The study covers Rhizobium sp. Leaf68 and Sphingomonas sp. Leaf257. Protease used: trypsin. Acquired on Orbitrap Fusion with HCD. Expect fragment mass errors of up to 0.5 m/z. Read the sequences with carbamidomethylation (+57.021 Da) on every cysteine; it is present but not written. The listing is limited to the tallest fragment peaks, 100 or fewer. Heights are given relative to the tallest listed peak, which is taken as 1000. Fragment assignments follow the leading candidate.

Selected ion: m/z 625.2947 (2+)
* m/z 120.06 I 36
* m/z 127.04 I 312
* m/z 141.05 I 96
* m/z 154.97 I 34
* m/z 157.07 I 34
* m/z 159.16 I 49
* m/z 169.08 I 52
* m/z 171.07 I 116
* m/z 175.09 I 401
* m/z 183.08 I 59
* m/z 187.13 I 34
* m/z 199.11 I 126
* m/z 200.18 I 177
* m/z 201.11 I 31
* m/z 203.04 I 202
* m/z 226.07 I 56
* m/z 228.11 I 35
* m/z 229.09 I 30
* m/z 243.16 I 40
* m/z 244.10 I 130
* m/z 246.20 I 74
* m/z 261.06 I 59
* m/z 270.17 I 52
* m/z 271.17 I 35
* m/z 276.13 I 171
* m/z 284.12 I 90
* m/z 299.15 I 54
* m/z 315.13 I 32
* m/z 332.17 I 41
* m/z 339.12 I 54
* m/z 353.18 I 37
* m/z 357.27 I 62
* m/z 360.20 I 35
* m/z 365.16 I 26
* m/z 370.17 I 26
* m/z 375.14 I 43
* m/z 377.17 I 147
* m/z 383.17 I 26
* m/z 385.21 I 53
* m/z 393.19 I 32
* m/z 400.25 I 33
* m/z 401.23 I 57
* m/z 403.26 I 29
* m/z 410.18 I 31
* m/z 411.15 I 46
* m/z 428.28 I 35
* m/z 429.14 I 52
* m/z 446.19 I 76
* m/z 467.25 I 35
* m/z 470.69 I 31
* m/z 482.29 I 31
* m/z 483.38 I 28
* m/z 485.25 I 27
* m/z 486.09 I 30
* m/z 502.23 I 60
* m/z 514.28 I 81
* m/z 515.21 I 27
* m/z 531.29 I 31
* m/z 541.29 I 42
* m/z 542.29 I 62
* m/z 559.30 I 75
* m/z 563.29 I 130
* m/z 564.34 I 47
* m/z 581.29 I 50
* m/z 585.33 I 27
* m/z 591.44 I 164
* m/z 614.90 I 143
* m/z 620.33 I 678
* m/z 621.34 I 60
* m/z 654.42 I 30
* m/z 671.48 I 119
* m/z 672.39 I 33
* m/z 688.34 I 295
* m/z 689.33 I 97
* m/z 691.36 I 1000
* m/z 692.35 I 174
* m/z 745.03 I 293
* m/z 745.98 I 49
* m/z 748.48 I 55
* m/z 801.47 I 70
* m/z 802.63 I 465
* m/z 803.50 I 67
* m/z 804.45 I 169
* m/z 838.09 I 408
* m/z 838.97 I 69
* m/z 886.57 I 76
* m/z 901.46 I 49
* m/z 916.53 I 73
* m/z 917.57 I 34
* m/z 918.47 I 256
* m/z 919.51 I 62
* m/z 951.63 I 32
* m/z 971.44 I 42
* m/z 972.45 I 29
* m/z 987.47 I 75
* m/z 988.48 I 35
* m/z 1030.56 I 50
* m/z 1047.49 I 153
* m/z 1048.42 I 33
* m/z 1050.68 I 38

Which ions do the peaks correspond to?
246.20 is y2 +AR | 377.17 is y3 +M | 563.29 is y4 +W | 620.33 is y5 +G | 691.36 is y6 +A | 804.45 is y7 +L | 918.47 is y8 +N | 1047.49 is y9 +E | 203.04 is b2 +AM | 332.17 is b3 +E | 446.19 is b4 +N | 559.30 is b5 +L | 157.07 is y1-H2O | 228.11 is y2-H2O | 360.20 is y3-NH3 | 901.46 is y8-NH3 | 429.14 is b4-NH3 | 541.29 is b5-H2O | 542.29 is b5-NH3 | 987.47 is b9-NH3 | 531.29 is a5 | 175.09 is y1 or a2 | 159.16 is imm W | 564.34 is y4 13C | 621.34 is y5 13C | 692.35 is y6 13C | 919.51 is y8 13C | 988.48 is b9-NH3 13C | 1048.42 is y9 13C

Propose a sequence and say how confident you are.
AMENLAGWMAR
Probability correct: 0.99

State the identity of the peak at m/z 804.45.
That's y7 at m/z 804.45, in other words the last 7 residues (LAGWMAR), charge 1+.

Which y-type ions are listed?
y2, y3, y4, y5, y6, y7, y8 and y9.

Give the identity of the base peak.
The ion observed at m/z 691.36 is y6. It represents the last 6 residues (AGWMAR), charge 1+.

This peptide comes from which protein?
Carbamoyl phosphate synthase small chain (carA, A0A7Y7QRV3, Sphingomonas sanguinis), residues 107 to 117.